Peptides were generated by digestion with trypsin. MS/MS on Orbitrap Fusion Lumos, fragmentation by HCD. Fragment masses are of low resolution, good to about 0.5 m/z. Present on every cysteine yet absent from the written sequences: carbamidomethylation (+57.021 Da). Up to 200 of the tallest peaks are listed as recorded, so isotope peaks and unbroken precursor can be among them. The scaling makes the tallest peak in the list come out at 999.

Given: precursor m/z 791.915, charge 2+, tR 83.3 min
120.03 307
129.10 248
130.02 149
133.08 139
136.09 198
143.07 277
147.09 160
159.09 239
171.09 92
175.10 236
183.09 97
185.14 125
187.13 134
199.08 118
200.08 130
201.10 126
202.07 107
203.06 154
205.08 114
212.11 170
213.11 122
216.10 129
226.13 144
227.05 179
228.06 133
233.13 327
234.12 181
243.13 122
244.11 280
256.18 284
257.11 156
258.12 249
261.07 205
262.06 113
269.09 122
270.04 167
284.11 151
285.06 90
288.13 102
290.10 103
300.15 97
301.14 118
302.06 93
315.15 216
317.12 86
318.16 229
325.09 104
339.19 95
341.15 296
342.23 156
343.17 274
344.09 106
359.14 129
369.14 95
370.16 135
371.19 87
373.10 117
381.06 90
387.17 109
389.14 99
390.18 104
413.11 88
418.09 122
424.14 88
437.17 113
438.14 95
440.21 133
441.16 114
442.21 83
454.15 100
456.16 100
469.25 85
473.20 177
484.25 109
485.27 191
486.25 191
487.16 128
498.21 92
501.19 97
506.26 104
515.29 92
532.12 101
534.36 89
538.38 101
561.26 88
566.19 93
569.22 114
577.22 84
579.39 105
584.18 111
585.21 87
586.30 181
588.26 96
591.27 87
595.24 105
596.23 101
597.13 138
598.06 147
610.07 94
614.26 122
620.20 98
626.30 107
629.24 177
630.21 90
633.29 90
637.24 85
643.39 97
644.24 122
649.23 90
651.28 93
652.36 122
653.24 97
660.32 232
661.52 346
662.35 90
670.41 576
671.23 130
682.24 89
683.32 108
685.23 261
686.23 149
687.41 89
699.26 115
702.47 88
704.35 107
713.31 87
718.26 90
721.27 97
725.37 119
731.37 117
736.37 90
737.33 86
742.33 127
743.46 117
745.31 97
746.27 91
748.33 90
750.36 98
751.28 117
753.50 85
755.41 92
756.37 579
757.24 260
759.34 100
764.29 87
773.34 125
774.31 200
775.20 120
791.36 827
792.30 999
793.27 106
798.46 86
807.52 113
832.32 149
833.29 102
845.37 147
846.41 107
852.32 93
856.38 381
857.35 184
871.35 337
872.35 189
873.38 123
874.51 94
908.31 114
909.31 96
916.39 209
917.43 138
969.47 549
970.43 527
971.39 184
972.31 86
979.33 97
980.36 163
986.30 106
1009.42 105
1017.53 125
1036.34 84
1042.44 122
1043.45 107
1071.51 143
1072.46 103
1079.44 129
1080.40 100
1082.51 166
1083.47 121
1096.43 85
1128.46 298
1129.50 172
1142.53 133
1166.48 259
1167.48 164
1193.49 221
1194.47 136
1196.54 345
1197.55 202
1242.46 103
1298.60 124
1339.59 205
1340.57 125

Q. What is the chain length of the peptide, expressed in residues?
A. 15 residues.

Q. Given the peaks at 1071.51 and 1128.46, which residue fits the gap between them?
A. Taking the difference yields 56.95, in agreement with glycine (G), residue mass 57.02.

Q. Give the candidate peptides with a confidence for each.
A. {"DQPNGTVDGLLNALR": 0.99}

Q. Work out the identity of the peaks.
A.
mz,ion
175.10,y1
288.13,y2
359.14,y3
473.20,y4
586.30,y5
699.26,y6
756.37,y7
871.35,y8
1071.51,y10
1128.46,y11
1242.46,y12
1339.59,y13
670.41,y13^2
244.11,b2
341.15,b3
227.05,b2-NH3
437.17,b4-H2O
595.24,b6-H2O
979.33,b10-H2O
980.36,b10-NH3
216.10,a2
757.24,y7 iso1
872.35,y8 iso1
1072.46,y10 iso1
1129.50,y11 iso1
1340.57,y13 iso1

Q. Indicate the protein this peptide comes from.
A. CYRIA/CYRIB Rac1 binding domain-containing protein (A0A913XTP9), residues 290 to 304.

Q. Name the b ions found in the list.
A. b2 and b3.

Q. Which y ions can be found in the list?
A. y1, y2, y3, y4, y5, y6, y7, y8, y10, y11, y12 and y13.